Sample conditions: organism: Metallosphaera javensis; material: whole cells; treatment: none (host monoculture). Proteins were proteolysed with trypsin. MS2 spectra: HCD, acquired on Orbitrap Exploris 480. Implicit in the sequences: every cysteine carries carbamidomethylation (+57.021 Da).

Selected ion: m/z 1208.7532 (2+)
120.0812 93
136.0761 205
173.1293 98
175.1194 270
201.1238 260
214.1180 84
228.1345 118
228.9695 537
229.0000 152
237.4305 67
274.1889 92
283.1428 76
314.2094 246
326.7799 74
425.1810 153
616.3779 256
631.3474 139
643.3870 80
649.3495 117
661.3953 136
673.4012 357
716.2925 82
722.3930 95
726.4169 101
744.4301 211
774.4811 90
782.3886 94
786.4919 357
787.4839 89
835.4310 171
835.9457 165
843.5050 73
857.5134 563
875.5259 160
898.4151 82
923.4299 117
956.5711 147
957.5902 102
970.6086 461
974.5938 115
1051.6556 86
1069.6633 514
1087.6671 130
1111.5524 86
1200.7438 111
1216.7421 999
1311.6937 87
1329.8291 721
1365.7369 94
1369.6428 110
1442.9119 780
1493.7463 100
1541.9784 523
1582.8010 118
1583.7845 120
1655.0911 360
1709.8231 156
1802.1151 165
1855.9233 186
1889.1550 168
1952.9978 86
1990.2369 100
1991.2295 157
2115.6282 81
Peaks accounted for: 175.1194 y(1) +R; 616.3779 y(6); 673.4012 y(7) +G; 786.4919 y(8) +I; 857.5134 y(9) +A; 970.6086 y(10) +L; 1069.6633 y(11) +V; 1216.7421 y(12) +F; 1329.8291 y(13) +I; 1442.9119 y(14) +L; 1541.9784 y(15) +V; 1655.0911 y(16) +L; 1802.1151 y(17) +F; 1889.1550 y(18) +S; 1990.2369 y(19) +T; 201.1238 b(2) +SL; 314.2094 b(3) +I; 875.5259 b(8); 974.5938 b(9) +V; 1087.6671 b(10) +L; 1200.7438 b(11) +I; 1051.6556 y(11)-H2O; 744.4301 b(7)-H2O; 956.5711 b(9)-H2O; 173.1293 a(2); 228.1345 internal IGG; 120.0812 imm. F; 1991.2295 y(19) iso1
First choice: SLILTSFLVLIFVLAIGGLSALR
Certainty: 0.99
PTMs: none
Elemental formula: C117H198N26O28
Theoretical neutral mass: 2415.4869 Da
Share of listed intensity explained: 66%
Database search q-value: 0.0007
Order not fixed by the main ion series: S1-L2, G18-L22